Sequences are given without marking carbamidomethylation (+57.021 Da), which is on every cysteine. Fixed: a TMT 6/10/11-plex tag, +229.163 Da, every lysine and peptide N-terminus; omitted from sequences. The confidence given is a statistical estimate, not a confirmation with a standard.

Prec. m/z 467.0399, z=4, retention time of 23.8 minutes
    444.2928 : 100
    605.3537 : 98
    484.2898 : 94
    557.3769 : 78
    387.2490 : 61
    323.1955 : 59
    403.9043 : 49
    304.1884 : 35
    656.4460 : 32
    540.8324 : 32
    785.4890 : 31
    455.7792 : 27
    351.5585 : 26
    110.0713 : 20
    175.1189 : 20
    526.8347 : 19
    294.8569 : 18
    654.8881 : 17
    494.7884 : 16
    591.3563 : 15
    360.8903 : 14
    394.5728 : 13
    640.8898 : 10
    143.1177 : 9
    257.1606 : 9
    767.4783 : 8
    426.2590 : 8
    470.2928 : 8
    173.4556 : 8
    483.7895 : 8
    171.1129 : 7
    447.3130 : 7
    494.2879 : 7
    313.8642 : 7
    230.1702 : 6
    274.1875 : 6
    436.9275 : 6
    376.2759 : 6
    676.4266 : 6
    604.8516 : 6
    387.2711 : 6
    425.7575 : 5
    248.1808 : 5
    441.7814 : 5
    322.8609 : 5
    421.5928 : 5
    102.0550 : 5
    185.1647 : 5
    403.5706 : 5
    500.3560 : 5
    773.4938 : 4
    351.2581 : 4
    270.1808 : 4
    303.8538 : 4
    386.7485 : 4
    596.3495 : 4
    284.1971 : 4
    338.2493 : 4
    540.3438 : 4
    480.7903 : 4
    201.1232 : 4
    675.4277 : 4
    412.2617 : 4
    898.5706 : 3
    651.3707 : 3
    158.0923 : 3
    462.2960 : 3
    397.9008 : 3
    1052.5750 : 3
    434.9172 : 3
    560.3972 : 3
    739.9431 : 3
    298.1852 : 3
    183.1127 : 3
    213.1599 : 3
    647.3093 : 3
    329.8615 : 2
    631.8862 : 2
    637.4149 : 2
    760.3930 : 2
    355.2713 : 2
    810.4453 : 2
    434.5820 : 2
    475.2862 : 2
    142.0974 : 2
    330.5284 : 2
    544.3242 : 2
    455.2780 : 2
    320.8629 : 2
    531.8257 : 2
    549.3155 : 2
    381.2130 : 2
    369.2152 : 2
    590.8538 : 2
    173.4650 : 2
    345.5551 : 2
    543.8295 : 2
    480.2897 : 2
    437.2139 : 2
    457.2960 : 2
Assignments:
175.1189 → y1 +R
274.1875 → y2 +V
387.2711 → y3 +L
444.2928 → y4 +G
557.3769 → y5 +L
656.4460 → y6 +V
785.4890 → y7 +E
898.5706 → y8 +L
773.4938 → b3 +AKD
387.2490 → b3^2+
455.7792 → b4^2+ +H
304.1884 → b4^3+
484.2898 → b5^2+ +G
323.1955 → b5^3+
540.8324 → b6^2+ +L
360.8903 → b6^3+
605.3537 → b7^2+ +E
403.9043 → b7^3+
654.8881 → b8^2+ +V
436.9275 → b8^3+
739.9431 → b10^2+ +LG
158.0923 → y1-17
257.1606 → y2-17
767.4783 → y7-18
475.2862 → b5-18^2+
531.8257 → b6-18^2+
596.3495 → b7-18^2+
143.1177 → int GL-28
171.1129 → int GL
185.1647 → int VL-28
213.1599 → int VL
270.1808 → int VLG
284.1971 → int LGL
437.2139 → int HGLE
102.0550 → imm E
110.0713 → imm H
230.1702 → tag ion
Sequences that fit:
1. AKDHGLEVLGLVR [confident, 99%]
PTMs: only the fixed ones; Share of listed intensity explained: 73%; Cleavages seen: 10 of 12; Species: Homo sapiens; Neutral mass: 1864.130 Da; Order taken from the database: A1-D3

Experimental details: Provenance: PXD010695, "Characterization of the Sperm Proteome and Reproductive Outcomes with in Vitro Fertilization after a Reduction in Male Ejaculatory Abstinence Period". The biological source of the sample is Homo sapiens. Recorded for this sample: material: sperm from semen; clinical group: normal. The protein sample was treated with trypsin for digestion. The fragmentation method was HCD, and the measurements were made on Orbitrap Fusion.